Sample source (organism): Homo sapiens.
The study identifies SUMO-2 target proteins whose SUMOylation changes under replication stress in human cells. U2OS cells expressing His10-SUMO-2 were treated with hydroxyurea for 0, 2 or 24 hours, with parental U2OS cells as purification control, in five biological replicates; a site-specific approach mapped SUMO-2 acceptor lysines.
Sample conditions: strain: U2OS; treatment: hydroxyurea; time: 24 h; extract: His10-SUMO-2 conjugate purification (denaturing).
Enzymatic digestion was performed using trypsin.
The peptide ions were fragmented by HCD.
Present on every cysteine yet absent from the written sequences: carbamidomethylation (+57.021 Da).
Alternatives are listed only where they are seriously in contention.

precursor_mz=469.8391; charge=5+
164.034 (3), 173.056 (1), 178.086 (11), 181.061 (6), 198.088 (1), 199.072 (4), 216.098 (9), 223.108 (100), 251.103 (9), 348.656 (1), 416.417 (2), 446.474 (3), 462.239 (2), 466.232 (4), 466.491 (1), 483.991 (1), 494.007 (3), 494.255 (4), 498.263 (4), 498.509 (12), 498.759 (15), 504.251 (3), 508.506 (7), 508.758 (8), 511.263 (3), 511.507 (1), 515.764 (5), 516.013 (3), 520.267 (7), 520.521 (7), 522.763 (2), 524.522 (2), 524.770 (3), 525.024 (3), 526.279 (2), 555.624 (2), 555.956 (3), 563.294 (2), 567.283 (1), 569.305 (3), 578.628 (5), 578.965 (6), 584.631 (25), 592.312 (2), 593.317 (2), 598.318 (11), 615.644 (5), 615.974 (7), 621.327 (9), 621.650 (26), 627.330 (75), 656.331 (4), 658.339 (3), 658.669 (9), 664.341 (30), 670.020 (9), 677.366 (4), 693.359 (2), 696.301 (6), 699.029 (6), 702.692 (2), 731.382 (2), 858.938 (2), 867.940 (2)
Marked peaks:
223.11,a2
627.33,y15 3+
598.32,y14 3+
251.10,b2
216.10,internal SQ
670.02,y16 3+
699.03,y17 3+
466.23,p-H2O 5+
569.31,y13 3+
511.26,y8-NH3 2+
731.38,y11-NH3 2+
198.09,internal SQ-H2O
Leading candidate: SYSQSSNLFRHQRRHNAEK (90%)
Chemical formula: C98H153N37O31 | Calculated mass: 2344.1533 Da | Error: +2.5 ppm | Explained intensity: 45% | Bonds covered: 5 of 18 | Taxon: Homo sapiens | Measured neutral mass: 2344.159 Da | Residues whose order the peaks leave open: S1-Y2, N7-K19